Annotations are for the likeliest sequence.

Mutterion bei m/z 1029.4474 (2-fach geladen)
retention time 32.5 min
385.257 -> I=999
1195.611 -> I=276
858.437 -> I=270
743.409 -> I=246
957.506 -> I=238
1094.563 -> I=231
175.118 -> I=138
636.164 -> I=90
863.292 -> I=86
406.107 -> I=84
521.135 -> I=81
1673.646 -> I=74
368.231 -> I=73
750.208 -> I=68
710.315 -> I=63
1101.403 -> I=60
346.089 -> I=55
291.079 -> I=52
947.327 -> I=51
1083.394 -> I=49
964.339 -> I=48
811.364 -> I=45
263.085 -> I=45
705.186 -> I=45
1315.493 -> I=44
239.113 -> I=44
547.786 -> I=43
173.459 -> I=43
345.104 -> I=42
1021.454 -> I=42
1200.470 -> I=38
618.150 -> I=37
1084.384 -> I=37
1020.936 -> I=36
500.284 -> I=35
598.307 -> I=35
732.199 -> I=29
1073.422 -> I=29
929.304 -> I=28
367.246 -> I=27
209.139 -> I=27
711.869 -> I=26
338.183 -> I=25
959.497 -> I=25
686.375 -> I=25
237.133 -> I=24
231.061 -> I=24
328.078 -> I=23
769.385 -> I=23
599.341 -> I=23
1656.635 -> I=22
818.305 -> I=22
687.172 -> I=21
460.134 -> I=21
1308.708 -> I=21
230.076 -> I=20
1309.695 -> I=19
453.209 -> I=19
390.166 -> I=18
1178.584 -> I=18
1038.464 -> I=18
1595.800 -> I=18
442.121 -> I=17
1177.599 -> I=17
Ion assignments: 385.26 y3 | 1195.61 y11 | 858.44 y8 | 743.41 y7 | 957.51 y9 | 1094.56 y10 | 175.12 y1 | 636.16 b5 | 863.29 b7 | 406.11 b3 | 521.14 b4 | 1673.65 b15 | 368.23 y3-NH3 | 750.21 b6 | 1101.40 b9 | 346.09 DDD internal | 291.08 b2 | 1083.39 b9-H2O | 964.34 b8 | 263.09 a2 | 1315.49 b11 | 239.11 TH internal | 547.79 y10++ | 345.10 DDN internal | 1200.47 b10 | 618.15 b5-H2O | 1084.38 b9-NH3 | 1020.94 prec-NH3++ | 500.28 y4 | 598.31 y11++ | 732.20 b6-H2O | 367.25 y3-H2O | 711.87 y13++ | 338.18 THV internal | 231.06 DD internal | 769.39 y14++ | 1656.64 b15-NH3 | 460.13 DDDN internal | 1308.71 y12 | 230.08 DN internal | 453.21 THVD internal | 1178.58 y11-NH3 | 1177.60 y11-H2O
Best candidate: C[Pyro-carbamidomethyl]FDDDNITHVDGSVDPLR
Assignment confidence: likely, 75%
Runners-up: other (long shot, 25%)
Observed mass: 2056.880 Da

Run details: The sample under study is from Fusobacterium nucleatum subsp. nucleatum ATCC 23726. Sample conditions: strain: ATCC 23726. The digesting enzyme was trypsin. Acquired on Orbitrap Fusion with HCD.